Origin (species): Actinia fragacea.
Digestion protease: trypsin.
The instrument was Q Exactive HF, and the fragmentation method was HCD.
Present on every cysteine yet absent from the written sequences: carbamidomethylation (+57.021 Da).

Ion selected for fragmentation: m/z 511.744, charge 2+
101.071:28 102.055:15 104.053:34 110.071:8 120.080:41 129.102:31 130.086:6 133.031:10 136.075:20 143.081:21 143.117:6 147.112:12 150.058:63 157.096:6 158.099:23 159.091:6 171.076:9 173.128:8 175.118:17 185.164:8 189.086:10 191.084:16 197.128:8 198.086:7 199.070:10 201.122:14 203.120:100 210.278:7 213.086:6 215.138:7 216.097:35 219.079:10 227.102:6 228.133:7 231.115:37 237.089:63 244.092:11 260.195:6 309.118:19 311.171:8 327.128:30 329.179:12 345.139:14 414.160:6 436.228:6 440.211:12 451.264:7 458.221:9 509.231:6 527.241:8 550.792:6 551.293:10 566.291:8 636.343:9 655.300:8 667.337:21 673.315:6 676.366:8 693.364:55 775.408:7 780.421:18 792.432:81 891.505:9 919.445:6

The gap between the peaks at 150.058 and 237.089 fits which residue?
They sit 87.031 apart, and that matches serine (S) (residue mass 87.032).

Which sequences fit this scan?
ESQLSQISM
Confidence: firm, 99%

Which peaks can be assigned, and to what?
101.071 -> immonium Q | 102.055 -> a1 | 104.053 -> immonium M | 150.058 -> y1 | 189.086 -> a2 | 199.070 -> b2-H2O | 219.079 -> y2-H2O | 237.089 -> y2 | 311.171 -> internal SQL-H2O | 327.128 -> b3-H2O | 329.179 -> internal SQL | 345.139 -> b3 | 440.211 -> b4-H2O | 458.221 -> b4 | 527.241 -> b5-H2O | 655.300 -> b6-H2O | 673.315 -> b6